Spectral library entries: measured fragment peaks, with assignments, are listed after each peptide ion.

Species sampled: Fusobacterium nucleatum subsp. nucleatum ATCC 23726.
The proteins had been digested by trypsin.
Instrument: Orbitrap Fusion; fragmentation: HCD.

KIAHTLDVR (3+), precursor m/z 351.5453
[
102.055: 2
110.071: 51 Imm-H
112.087: 3 Imm-R-NH3
115.087: 2
116.071: 3
120.081: 4
129.102: 42
130.086: 6
141.102: 5
142.098: 4
147.113: 12
155.118: 3
156.077: 4
157.134: 3
158.093: 9 y1-NH3
166.061: 3
169.097: 9
175.119: 34 y1
181.109: 9 internal AH-CO
183.113: 4
185.165: 5
187.108: 7 internal DV-CO
187.144: 9 internal TL-CO
192.077: 5
193.109: 3
197.165: 7
200.140: 5
201.124: 4
203.134: 9
209.104: 19 internal AH
211.108: 2
215.103: 3 internal DV
215.139: 6 internal TL
217.132: 2 b4-NH3²⁺
225.160: 2 b2-NH3
226.119: 2
239.114: 5 internal HT
243.134: 4
246.157: 2
257.161: 8 y2-NH3
262.140: 8
274.188: 100 y2
287.151: 3
292.141: 2
294.182: 6
296.197: 2 b3-NH3
304.177: 4
322.188: 5 internal IAH
330.167: 3 internal TLD
345.225: 4
361.209: 3
361.702: 7 y6-H2O²⁺
365.219: 3
372.188: 3 y3-NH3
383.277: 2
389.215: 10 y3
449.215: 7
462.272: 4
467.225: 3 internal HTLD
474.268: 3
502.299: 5 y4
520.252: 3
603.346: 12 y5
613.331: 4
]
Probability correct: 99%

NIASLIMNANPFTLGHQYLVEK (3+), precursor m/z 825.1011
[
173.129: 5 internal SL-CO
173.449: 10
173.459: 6
175.090: 12
183.113: 16 internal SL-H2O
185.129: 5 internal IA
186.087: 8 internal NA
193.122: 7
199.181: 9 internal LI-CO
200.139: 100 a2
201.124: 13 internal SL
203.085: 12
211.108: 5 b2-NH3
211.144: 6
217.136: 6 internal IM-CO
227.176: 6 internal LI
228.134: 50 b2
240.134: 9
245.130: 6 internal IM
246.091: 9 internal MN
254.150: 21 internal IAS-H2O
258.109: 5
258.145: 8 y2-H2O
272.161: 9 internal IAS
276.156: 7 y2
292.228: 5
299.172: 21 b3
314.208: 5 internal SLI
316.169: 6
317.128: 8 internal MNA
357.178: 6
359.174: 6 internal IMN
368.193: 19 b4-H2O
375.224: 10 y3
385.245: 6 internal IASL
386.204: 6 b4
426.166: 5
481.278: 11 b5-H2O
488.308: 5 y4
599.294: 5
651.373: 8 y5
668.413: 5
716.386: 13 y12²⁺
739.447: 5
779.431: 5 y6
781.402: 5
873.456: 7
895.536: 7
916.485: 7 y7
944.468: 6
966.573: 6
973.510: 19 y8
1051.514: 5
1057.551: 7
1086.595: 10 y9
1087.615: 5
1156.619: 15
1187.640: 12 y10
1285.657: 5
1325.725: 5
1326.722: 6
1413.750: 6 y12-H2O
1431.764: 35 y12
1545.806: 6 y13
]
Probability correct: 99%

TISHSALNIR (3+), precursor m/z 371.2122
[
110.071: 45 Imm-H
116.071: 3
120.081: 100
129.102: 20
130.086: 18
136.076: 8
142.123: 7
143.118: 5
147.113: 19
152.082: 5
157.134: 5
158.093: 7 y1-NH3
159.077: 3
166.061: 4
167.093: 6
169.134: 6
173.129: 4
175.119: 42 y1
179.093: 9
180.077: 3
180.102: 7
183.113: 4
185.129: 3
187.144: 47 a2
193.097: 4
195.088: 6
197.104: 12
197.129: 13 b2-H2O
200.140: 10
201.124: 10
207.088: 6
208.072: 11
218.150: 6
219.150: 7
225.099: 42
228.135: 10
253.094: 6
255.146: 5
262.140: 9
264.110: 3
271.177: 7 y2-NH3
272.161: 4 internal SAL
288.204: 7 y2
294.120: 5 internal SHS-H2O
306.120: 3
312.131: 5 internal SHS
318.146: 3
320.173: 3
324.131: 4
350.110: 3
368.194: 4
385.220: 7 y3-NH3
386.205: 4 internal SALN
396.728: 5 y7-H2O²⁺
402.247: 9 y3
405.733: 3 y7²⁺
437.215: 4
492.255: 4
515.331: 10 y4
586.368: 17 y5
655.390: 4 y6-H2O
656.379: 3 y6-NH3
673.400: 52 y6
683.384: 7
]
Probability correct: 99%

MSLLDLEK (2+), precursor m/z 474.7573
[
104.053: 100 Imm-M
110.071: 3
120.081: 11
129.102: 24 y1-H2O
130.086: 14 y1-NH3
136.076: 6
143.118: 8
146.063: 47
147.113: 35 y1
155.118: 4
157.133: 3
173.129: 26 internal SL-CO
173.452: 11
174.059: 5
175.119: 3
183.113: 4 internal SL-H2O
183.149: 5
187.144: 13
191.085: 48 a2
197.129: 3
199.181: 12 internal LL-CO
201.069: 11 b2-H2O
201.124: 55 internal SL
215.139: 9 internal LE-CO
219.080: 23 b2
227.176: 8 internal LL
229.119: 26 internal LD
240.135: 9
243.134: 11 internal LE
258.145: 36 y2-H2O
260.197: 5
261.157: 4
269.186: 6
276.156: 28 y2
296.197: 6 internal SLL-H2O
298.140: 3
314.154: 14 b3-H2O
314.208: 10 internal SLL
316.151: 4
332.164: 3 b3
342.203: 43 internal LLD
358.161: 11 internal DLE
389.240: 39 y3
411.225: 16
427.292: 4
429.235: 33 internal SLLD
439.219: 5
443.251: 5
453.234: 3
455.287: 4 internal LLDL
471.246: 10 internal LDLE
486.256: 5 y4-H2O
487.241: 3 y4-NH3
504.267: 44 y4
506.266: 3
514.324: 5
524.309: 4
540.267: 3
542.320: 7
599.341: 3 y5-H2O
617.351: 43 y5
730.435: 26 y6
799.457: 4 y7-H2O
817.467: 51 y7
]
Probability correct: 99%

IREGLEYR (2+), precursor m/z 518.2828
[
104.053: 15
110.071: 8
112.087: 16 Imm-R-NH3
115.087: 10
120.081: 12
129.102: 80
130.086: 31
136.076: 38 Imm-Y
147.113: 43
158.093: 20 y1-NH3
170.093: 28
175.119: 71 y1
199.108: 21
218.096: 22
223.108: 9
227.103: 12
246.091: 10
253.167: 39 b2-NH3
256.166: 9
262.141: 9
265.662: 43
270.193: 12 b2
278.153: 9
284.125: 8
288.204: 8
313.170: 11
321.156: 19 y2-NH3
338.183: 100 y2
402.246: 14
453.228: 12 y7-NH3²⁺
461.742: 11 y7²⁺
462.233: 10
467.223: 13 y3
500.284: 11
509.772: 10 parent-NH3²⁺
510.738: 20
513.290: 13
541.347: 15 a5
569.342: 17 b5
623.364: 26
625.332: 27
628.318: 19
637.331: 24 y5
663.348: 16
668.361: 9
670.390: 45 a6
698.385: 74 b6
728.379: 8
748.363: 8 y6-H2O
756.373: 21
766.375: 46 y6
775.386: 22
782.453: 11
792.402: 8
804.484: 9
809.429: 17
833.453: 14 a7
859.422: 15
861.443: 11 b7
879.461: 9
881.395: 8
891.456: 13
905.447: 23 y7-NH3
938.470: 12
]
Probability correct: 99%